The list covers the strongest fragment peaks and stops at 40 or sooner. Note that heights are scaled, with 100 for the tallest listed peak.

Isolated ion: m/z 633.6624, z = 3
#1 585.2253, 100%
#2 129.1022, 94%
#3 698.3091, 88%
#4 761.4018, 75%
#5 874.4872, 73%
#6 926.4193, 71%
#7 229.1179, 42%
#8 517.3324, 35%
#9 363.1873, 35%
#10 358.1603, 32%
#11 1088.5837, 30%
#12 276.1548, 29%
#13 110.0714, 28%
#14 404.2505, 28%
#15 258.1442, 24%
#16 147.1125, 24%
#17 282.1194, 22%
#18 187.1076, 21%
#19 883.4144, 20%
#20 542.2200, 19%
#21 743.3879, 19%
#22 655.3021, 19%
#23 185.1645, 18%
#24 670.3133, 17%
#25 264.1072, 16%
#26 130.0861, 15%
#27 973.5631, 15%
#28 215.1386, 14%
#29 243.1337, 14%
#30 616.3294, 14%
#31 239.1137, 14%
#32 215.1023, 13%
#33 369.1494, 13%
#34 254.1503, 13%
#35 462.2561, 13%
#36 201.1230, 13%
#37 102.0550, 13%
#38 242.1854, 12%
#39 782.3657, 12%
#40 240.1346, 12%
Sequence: [+43.0058]-THSSDILDLLEDLKEK (prob. 0.90)
Molecular formula: C81H135N21O31
Mass error: +1.1 ppm
Explained intensity: 46%
Backbone bonds with an ion: 8 of 15
Residues the ladder does not order: T1-H2, S4-L9, E11-D12
Peak assignments: 129.10 = y(1)-H2O+ | 761.40 = y(6)+ | 874.49 = y(7)+ | 517.33 = y(4)+ | 358.16 = int. LED | 276.15 = y(2)+ | 110.07 = imm. H | 404.25 = y(3)+ | 258.14 = y(2)-H2O+ | 147.11 = y(1)+ | 282.12 = b(2)+ | 743.39 = y(6)-H2O+ | 264.11 = b(2)-H2O+ | 130.09 = y(1)-NH3+ | 369.15 = b(3)+ | 102.06 = imm. E

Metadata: Sampled organism(s): Prorocentrum donghaiense. The peptides result from digestion with trypsin. MS2 spectra: HCD, acquired on Q Exactive HF.